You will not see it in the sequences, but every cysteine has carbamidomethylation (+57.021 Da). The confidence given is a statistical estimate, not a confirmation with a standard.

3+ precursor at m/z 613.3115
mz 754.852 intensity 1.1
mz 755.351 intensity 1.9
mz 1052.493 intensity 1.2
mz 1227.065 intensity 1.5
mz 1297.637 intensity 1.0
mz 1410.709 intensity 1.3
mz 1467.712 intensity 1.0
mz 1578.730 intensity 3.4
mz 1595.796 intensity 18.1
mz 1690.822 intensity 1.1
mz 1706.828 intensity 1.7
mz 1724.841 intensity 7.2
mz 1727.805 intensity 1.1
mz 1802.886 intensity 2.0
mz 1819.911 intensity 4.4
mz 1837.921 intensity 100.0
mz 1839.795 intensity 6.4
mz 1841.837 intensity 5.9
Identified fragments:
- y12, 1297.637
- y13 +L, 1410.709
- y15 +GQ, 1595.796
- y16 +E, 1724.841
- b15, 1578.730
- y16-H2O, 1706.828
- prec, 1837.921
Best match: LEGQLEALSLEASQALK with a calcium ion in place of two protons (+37.947 Da); the site is not settled, probability 0.40; or something else, probability 0.60
Precursor neutral mass: 1836.913 Da

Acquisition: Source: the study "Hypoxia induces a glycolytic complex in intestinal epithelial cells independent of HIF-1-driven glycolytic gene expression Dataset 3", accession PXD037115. The sample was obtained from Homo sapiens. Sample conditions: strain: Caco-2; material: cells. The protein sample was treated with trypsin for digestion. Which instrument? Q Exactive. Fragment m/z values are singly charged equivalents where a charge could be assigned, and as recorded otherwise.